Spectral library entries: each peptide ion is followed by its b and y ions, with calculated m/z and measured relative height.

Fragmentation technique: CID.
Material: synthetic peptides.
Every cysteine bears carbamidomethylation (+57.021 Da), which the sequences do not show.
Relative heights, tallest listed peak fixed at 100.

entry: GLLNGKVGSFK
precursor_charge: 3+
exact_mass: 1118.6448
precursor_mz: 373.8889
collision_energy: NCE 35
peak_mz: [147.113,171.113,191.110,219.621,269.155,284.197,292.182,294.181,333.203,341.716,361.713,381.213,398.240,418.735,438.235,455.261,475.277,487.277,531.819,537.303,583.356,665.398,682.425,722.420,836.462]
int: [0.7,8.3,0.1,0.2,0.4,1.4,0.4,0.1,0.3,0.6,2.3,0.2,0.3,11.1,1.3,0.4,100.0,0.3,0.4,0.7,0.2,0.1,0.1,0.1,0.1]
annotation: ["y(1)","b(2)","y(3)^2+","y(4)^2+","y(5)^2+","b(3)","b(6)^2+","y(2)","y(6)^2+","b(7)^2+","y(7)^2+","y(3)","b(4)","y(8)^2+","y(4)","b(5)","y(9)^2+","b(10)^2+","y(10)^2+","y(5)","b(6)","y(6)","b(7)","y(7)","y(8)"]

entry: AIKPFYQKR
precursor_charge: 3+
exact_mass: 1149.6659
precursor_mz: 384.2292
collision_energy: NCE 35
peak_mz: [152.111,157.115,175.119,185.128,216.140,279.176,297.672,303.214,313.223,360.708,371.206,410.276,419.732,424.737,431.272,483.780,488.784,540.322,557.345,594.336,720.408,741.404,838.457,848.466]
int: [0.1,24.8,3.8,7.4,0.3,0.1,2.6,4.6,0.3,10.8,1.6,0.4,54.4,0.4,7.1,100.0,0.4,11.4,2.4,3.3,0.6,1.8,4.4,0.2]
annotation: ["y(2)^2+","b(3)^2+","y(1)","b(2)","y(3)^2+","b(5)^2+","y(4)^2+","y(2)","b(3)","b(6)^2+","y(5)^2+","b(4)","y(6)^2+","b(7)^2+","y(3)","y(7)^2+","b(8)^2+","y(8)^2+","b(5)","y(4)","b(6)","y(5)","y(6)","b(7)"]

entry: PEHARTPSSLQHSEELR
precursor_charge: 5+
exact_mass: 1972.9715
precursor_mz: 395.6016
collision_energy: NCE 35
peak_mz: [144.605,175.119,182.584,197.771,209.126,218.103,227.103,231.454,257.465,263.805,273.648,288.203,292.816,296.154,317.164,321.826,346.677,364.162,366.856,417.246,428.218,435.199,438.720,447.893,449.723,476.904,482.236,506.265,513.934,519.918,537.613,538.778,546.288,549.781,562.933,583.299,591.300,593.297,600.627,602.807,626.314,633.320,641.823,671.337,692.347,692.347,770.379,770.397,779.374,789.400,805.916,843.895,876.432,898.438,963.464,1076.548]
int: [0.2,3.5,7.2,0.3,0.8,0.5,3.1,2.5,1.1,2.5,0.9,27.7,65.8,1.5,19.6,6.8,9.6,5.2,13.0,14.0,1.4,0.4,41.9,13.6,67.7,1.6,100.0,43.8,15.0,12.0,12.4,8.0,8.2,57.5,6.8,0.7,0.8,6.2,0.4,9.2,0.1,14.1,0.4,0.2,1.7,1.7,3.8,3.8,0.1,0.1,0.1,0.1,0.1,0.4,0.1,0.1]
annotation: ["y(2)^2+","y(1)","b(3)^2+","b(5)^3+","y(3)^2+","b(4)^2+","b(2)","b(6)^3+","y(6)^3+","b(7)^3+","y(4)^2+","y(2)","b(8)^3+","b(5)^2+","y(5)^2+","b(9)^3+","b(6)^2+","b(3)","y(9)^3+","y(3)","y(11)^3+","b(4)","b(8)^2+","b(12)^3+","y(7)^2+","b(13)^3+","b(9)^2+","y(8)^2+","y(13)^3+","b(14)^3+","y(14)^3+","b(10)^2+","y(4)","y(9)^2+","b(15)^3+","y(15)^3+","b(5)","y(10)^2+","b(16)^3+","b(11)^2+","y(16)^3+","y(5)","y(11)^2+","b(12)^2+","y(12)^2+","b(6)","y(6)","y(13)^2+","b(14)^2+","b(7)","y(14)^2+","b(15)^2+","b(8)","y(7)","b(9)","b(10)"]

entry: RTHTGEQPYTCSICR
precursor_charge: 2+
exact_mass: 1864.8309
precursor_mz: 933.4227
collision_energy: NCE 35
peak_mz: [335.150,395.215,405.696,448.234,454.223,480.207,496.263,535.266,535.754,553.284,586.278,592.763,657.284,666.294,682.327,695.296,709.810,736.319,766.352,796.344,810.385,846.367,855.372,907.438,959.407,1056.460,1070.501,1171.549,1184.519,1313.561,1331.580,1370.583,1418.612,1471.630,1531.696,1608.689,1691.726,1709.737]
int: [2.0,4.4,0.8,3.0,0.8,1.0,4.2,16.4,16.4,12.0,3.1,1.0,5.4,9.8,100.0,11.8,4.8,4.5,10.7,17.1,71.7,23.8,11.1,19.0,4.8,73.9,21.8,10.5,99.0,11.2,5.6,22.9,5.5,28.4,15.3,22.2,12.5,27.3]
annotation: ["y(2)","b(3)","b(7)^2+","y(3)","b(8)^2+","y(7)^2+","b(4)","y(4)","b(9)^2+","b(5)","b(10)^2+","y(9)^2+","y(10)^2+","b(11)^2+","b(6)","y(5)","b(12)^2+","y(12)^2+","b(13)^2+","y(6)","b(7)","b(14)^2+","y(14)^2+","b(8)","y(7)","y(8)","b(9)","b(10)","y(9)","y(10)","b(11)","y(11)","b(12)","y(12)","b(13)","y(13)","b(14)","y(14)"]

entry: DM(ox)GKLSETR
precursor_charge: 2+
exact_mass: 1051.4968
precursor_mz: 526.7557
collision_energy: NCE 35
peak_mz: [175.119,224.597,263.070,276.167,281.139,303.166,320.091,367.214,389.176,395.725,405.209,439.700,448.186,469.242,492.241,561.270,605.325,648.302,733.420,777.345,790.442,878.392,937.477]
int: [10.2,1.6,15.5,75.5,0.8,4.8,5.3,3.0,26.5,53.4,21.5,3.9,8.9,100.0,27.3,35.2,44.7,10.9,7.5,53.1,44.5,7.3,0.2]
annotation: ["y(1)","b(4)^2+","b(2)","y(2)","b(5)^2+","y(5)^2+","b(3)","y(6)^2+","b(7)^2+","y(7)^2+","y(3)","b(8)^2+","b(4)","y(8)^2+","y(4)","b(5)","y(5)","b(6)","y(6)","b(7)","y(7)","b(8)","y(8)"]

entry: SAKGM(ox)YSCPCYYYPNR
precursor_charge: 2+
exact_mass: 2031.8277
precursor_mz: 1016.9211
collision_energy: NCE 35
peak_mz: [344.193,386.215,451.181,491.228,549.278,579.722,654.292,661.254,690.279,712.341,741.324,742.786,771.811,824.317,873.839,875.405,901.354,929.865,937.887,973.405,998.407,1035.435,1132.488,1158.438,1292.519,1321.501,1379.551,1484.564,1542.614,1647.628,1689.649,1746.671,1858.723]
int: [1.6,30.2,0.5,4.8,36.5,0.4,9.3,0.7,0.9,20.1,7.4,2.6,0.9,0.5,2.6,13.7,18.7,1.1,55.5,6.1,15.1,5.3,100.0,4.8,34.7,7.5,38.1,22.1,21.6,29.1,4.3,18.0,1.7]
annotation: ["b(4)","y(3)","b(8)^2+","b(5)","y(4)","b(10)^2+","b(6)","b(11)^2+","y(10)^2+","y(5)","b(7)","b(12)^2+","y(11)^2+","b(13)^2+","y(13)^2+","y(6)","b(8)","b(15)^2+","y(14)^2+","y(15)^2+","b(9)","y(7)","y(8)","b(10)","y(9)","b(11)","y(10)","b(12)","y(11)","b(13)","y(12)","y(13)","b(15)"]

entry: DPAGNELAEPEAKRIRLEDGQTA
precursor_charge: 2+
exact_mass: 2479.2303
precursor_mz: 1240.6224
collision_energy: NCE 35
peak_mz: [376.183,455.188,584.231,620.252,661.815,679.381,697.315,733.336,739.865,768.352,792.429,796.407,856.950,874.458,889.437,892.469,897.395,931.000,949.010,994.448,995.521,1002.521,1013.532,1053.035,1070.553,1081.545,1099.064,1123.490,1134.583,1145.575,1158.623,1183.109,1194.527,1196.099,1286.718,1322.622,1357.755,1478.723,1583.850,1591.807,1712.893,1747.909,1783.930,1860.993,1897.014]
int: [0.1,0.1,0.2,0.1,0.1,0.2,0.3,0.3,0.1,0.3,3.3,0.2,0.2,0.4,0.6,0.6,1.7,0.2,3.3,0.1,48.0,0.9,0.5,26.4,0.7,0.4,4.4,0.5,11.0,0.5,0.7,100.0,0.2,0.7,0.1,0.2,1.4,0.3,4.1,0.2,0.1,0.1,0.1,0.1,0.1]
annotation: ["y(4)","b(5)","b(6)","y(6)","b(13)^2+","y(12)^2+","b(7)","y(7)","b(14)^2+","b(8)","y(14)^2+","b(15)^2+","y(15)^2+","b(16)^2+","y(8)","y(16)^2+","b(9)","b(17)^2+","y(17)^2+","b(10)","b(18)^2+","y(9)","y(18)^2+","b(19)^2+","y(19)^2+","b(20)^2+","y(20)^2+","b(11)","y(21)^2+","b(21)^2+","y(10)","y(22)^2+","b(12)","b(22)^2+","y(11)","b(13)","y(12)","b(14)","y(14)","b(15)","y(15)","b(16)","y(16)","b(17)","y(17)"]

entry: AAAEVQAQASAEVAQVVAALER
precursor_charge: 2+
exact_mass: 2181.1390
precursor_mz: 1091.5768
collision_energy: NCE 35
peak_mz: [304.162,343.161,417.246,442.230,488.283,559.320,570.288,628.354,641.325,658.388,707.388,757.457,769.384,771.418,840.421,870.966,885.515,920.500,927.453,956.552,998.490,1020.540,1055.621,1127.533,1184.663,1226.601,1255.700,1297.638,1342.733,1413.770,1425.697,1524.765,1541.828,1612.865,1623.834,1694.871,1740.924,1765.908,1839.992,1878.992]
int: [0.7,0.9,13.0,1.9,13.8,29.0,4.8,0.2,7.5,35.6,0.3,24.8,10.5,0.3,17.1,4.2,31.3,2.7,7.3,100.0,10.0,2.4,30.7,12.4,38.7,27.2,27.1,15.6,51.6,34.0,9.2,21.0,17.9,15.6,20.7,9.1,6.1,11.0,1.1,5.3]
annotation: ["y(2)","b(4)","y(3)","b(5)","y(4)","y(5)","b(6)","y(12)^2+","b(7)","y(6)","y(14)^2+","y(7)","b(8)","y(15)^2+","b(9)","y(17)^2+","y(8)","y(18)^2+","b(10)","y(9)","b(11)","y(20)^2+","y(10)","b(12)","y(11)","b(13)","y(12)","b(14)","y(13)","y(14)","b(15)","b(16)","y(15)","y(16)","b(17)","b(18)","y(17)","b(19)","y(18)","b(20)"]

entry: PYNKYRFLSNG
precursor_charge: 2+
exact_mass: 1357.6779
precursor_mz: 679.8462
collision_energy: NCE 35
peak_mz: [261.123,277.114,347.188,375.166,390.198,485.251,503.261,537.267,541.793,549.788,585.309,631.320,642.330,666.325,693.368,822.426,856.431,969.494,984.526,1082.578,1098.569,1169.610,1261.632]
int: [14.6,7.4,3.2,24.3,3.5,5.4,29.7,6.3,58.6,42.1,51.2,21.9,78.9,10.7,29.2,26.3,100.0,9.7,28.5,38.5,42.2,8.4,2.9]
annotation: ["b(2)","y(3)","y(6)^2+","b(3)","y(4)","b(7)^2+","b(4)","y(5)","b(8)^2+","y(9)^2+","b(9)^2+","y(10)^2+","b(10)^2+","b(5)","y(6)","b(6)","y(7)","b(7)","y(8)","b(8)","y(9)","b(9)","y(10)"]

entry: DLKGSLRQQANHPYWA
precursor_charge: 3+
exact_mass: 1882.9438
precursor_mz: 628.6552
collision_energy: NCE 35
peak_mz: [179.110,229.118,251.137,276.134,337.158,357.213,385.730,394.180,414.235,439.198,493.728,501.267,513.788,536.250,549.307,606.328,614.351,673.309,674.858,692.349,723.384,735.865,764.376,770.452,787.352,804.916,828.424,858.389,897.955,898.510,986.448,1026.569,1097.606,1114.506,1211.649,1348.708]
int: [0.1,0.9,0.3,16.5,0.2,1.3,1.5,0.3,1.4,2.4,0.5,1.8,4.1,30.5,2.1,5.1,6.8,1.1,90.0,3.5,6.2,4.7,69.0,2.4,2.3,100.0,21.4,1.0,4.1,4.0,0.4,0.3,0.6,0.4,1.2,0.1]
annotation: ["b(3)^2+","b(2)","b(5)^2+","y(2)","y(5)^2+","b(3)","b(7)^2+","y(6)^2+","b(4)","y(3)","y(8)^2+","b(5)","b(9)^2+","y(4)","b(10)^2+","b(11)^2+","b(6)","y(5)","b(12)^2+","y(11)^2+","b(13)^2+","y(12)^2+","y(13)^2+","b(7)","y(6)","b(14)^2+","y(14)^2+","y(7)","b(15)^2+","b(8)","y(8)","b(9)","b(10)","y(9)","b(11)","b(12)"]

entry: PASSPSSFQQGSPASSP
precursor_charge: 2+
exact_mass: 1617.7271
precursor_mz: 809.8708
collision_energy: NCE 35
peak_mz: [256.129,290.135,343.161,361.172,440.214,458.225,527.246,545.257,602.278,614.278,730.337,761.346,858.395,889.405,1005.464,1017.464,1074.485,1092.496,1161.517,1179.528,1258.570,1276.580,1329.607,1363.612,1416.639,1503.671,1521.682]
int: [3.0,2.5,12.0,0.5,5.0,48.7,6.8,6.2,14.5,6.8,23.6,23.4,23.4,29.8,9.1,38.3,13.7,7.0,100.0,0.6,1.0,9.2,26.5,3.0,24.3,19.0,0.1]
annotation: ["b(3)","y(3)","b(4)","y(4)","b(5)","y(5)","b(6)","y(6)","y(7)","b(7)","y(8)","b(8)","y(9)","b(9)","y(10)","b(10)","b(11)","y(11)","b(12)","y(12)","b(13)","y(13)","b(14)","y(14)","b(15)","b(16)","y(16)"]